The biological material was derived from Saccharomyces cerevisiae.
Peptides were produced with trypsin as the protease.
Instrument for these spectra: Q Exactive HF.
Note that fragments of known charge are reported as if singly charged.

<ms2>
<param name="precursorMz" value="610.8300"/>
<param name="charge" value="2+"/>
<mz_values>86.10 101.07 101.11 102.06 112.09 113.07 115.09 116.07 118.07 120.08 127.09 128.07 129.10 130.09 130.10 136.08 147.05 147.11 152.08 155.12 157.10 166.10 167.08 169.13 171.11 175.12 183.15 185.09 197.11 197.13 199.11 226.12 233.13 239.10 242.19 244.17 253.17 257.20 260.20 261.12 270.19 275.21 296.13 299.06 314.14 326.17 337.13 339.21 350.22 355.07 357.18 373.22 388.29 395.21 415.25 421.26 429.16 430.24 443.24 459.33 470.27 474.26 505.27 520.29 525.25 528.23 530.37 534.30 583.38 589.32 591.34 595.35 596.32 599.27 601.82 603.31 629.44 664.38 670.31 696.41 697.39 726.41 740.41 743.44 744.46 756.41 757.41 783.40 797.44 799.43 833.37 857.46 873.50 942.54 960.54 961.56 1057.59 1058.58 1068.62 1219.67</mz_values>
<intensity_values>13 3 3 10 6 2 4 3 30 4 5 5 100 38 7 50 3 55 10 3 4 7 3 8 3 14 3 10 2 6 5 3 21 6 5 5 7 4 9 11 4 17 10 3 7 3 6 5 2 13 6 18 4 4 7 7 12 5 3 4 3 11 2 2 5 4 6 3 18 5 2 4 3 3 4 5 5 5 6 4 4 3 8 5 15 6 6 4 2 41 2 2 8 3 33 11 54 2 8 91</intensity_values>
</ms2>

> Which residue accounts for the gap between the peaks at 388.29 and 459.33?
Peak-to-peak difference 71.04; matches alanine (A), residue mass 71.04.

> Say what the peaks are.
147.11: y1+ +K, 275.21: y2+ +K, 388.29: y3+ +L, 459.33: y4+ +A, 530.37: y5+ +A, 629.44: y6+ +V, 744.46: y7+ +D, 873.50: y8+ +E, 960.54: y9+ +S, 1057.59: y10+ +P, 261.12: b2+ +YP, 833.37: b8+, 129.10: y1-H2O+, 130.09: y1-NH3+, 257.20: y2-H2O+, 520.29: y10-H2O++, 233.13: a2+, 601.82: p-H2O++, 296.13: internal PSE-H2O, 314.14: internal PSE, 357.18: internal DVAA, 429.16: internal PSED, 528.23: internal PSEDV, 599.27: internal PSEDVA, 86.10: immonium L/I, 101.11: immonium K, 102.06: immonium E, 136.08: immonium Y

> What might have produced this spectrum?
YPSEDVAALKK
ID confidence: 0.99

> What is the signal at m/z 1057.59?
Peak m/z 1057.59 -> y10+: the last 10 residues (PSEDVAALKK), charge 1+.

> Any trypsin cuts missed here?
1 altogether: after K10.